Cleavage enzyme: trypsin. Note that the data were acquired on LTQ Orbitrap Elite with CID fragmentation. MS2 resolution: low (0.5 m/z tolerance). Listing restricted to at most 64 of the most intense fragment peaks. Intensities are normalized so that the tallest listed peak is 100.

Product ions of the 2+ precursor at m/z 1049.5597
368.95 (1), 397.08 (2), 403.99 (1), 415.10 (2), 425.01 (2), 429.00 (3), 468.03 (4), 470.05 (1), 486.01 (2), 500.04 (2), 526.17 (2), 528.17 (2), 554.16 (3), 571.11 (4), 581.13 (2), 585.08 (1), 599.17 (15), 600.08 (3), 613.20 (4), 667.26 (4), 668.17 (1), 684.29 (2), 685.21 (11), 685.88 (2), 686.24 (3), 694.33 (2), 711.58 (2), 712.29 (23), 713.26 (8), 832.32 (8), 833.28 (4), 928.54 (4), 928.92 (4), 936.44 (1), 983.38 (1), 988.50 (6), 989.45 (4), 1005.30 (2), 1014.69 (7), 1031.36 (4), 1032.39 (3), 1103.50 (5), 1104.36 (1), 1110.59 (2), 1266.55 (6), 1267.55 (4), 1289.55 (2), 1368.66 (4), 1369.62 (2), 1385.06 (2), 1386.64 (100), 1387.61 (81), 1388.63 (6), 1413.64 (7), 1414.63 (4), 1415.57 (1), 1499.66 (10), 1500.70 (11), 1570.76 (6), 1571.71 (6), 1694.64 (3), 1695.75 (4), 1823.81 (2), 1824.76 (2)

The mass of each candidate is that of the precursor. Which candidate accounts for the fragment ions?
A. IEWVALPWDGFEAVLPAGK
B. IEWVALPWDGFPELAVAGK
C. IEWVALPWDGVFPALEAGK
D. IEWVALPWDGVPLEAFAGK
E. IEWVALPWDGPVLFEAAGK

Best fit: C
Matching the b and y ions to the spectrum gives 14 for A, 14 for B, 20 for C, 16 for D and 14 for E.

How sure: 0.90
Matched peaks: 685.21 is y7, 832.32 is y8, 988.50 is y10, 1103.50 is y11, 1289.55 is y12, 1386.64 is y13, 1499.66 is y14, 1570.76 is y15, 928.54 is y17²⁺, 429.00 is b3, 528.17 is b4, 599.17 is b5, 712.29 is b6, 1266.55 is b11, 1413.64 is b12, 1823.81 is b16, 667.26 is y7-H2O, 1368.66 is y13-H2O, 694.33 is b6-H2O, 684.29 is a6, 600.08 is b5 isotope, 713.26 is b6 isotope, 833.28 is y8 isotope, 989.45 is y10 isotope, 1104.36 is y11 isotope, 1267.55 is b11 isotope, 1387.61 is y13 isotope, 1414.63 is b12 isotope, 1500.70 is y14 isotope, 1571.71 is y15 isotope, 1824.76 is b16 isotope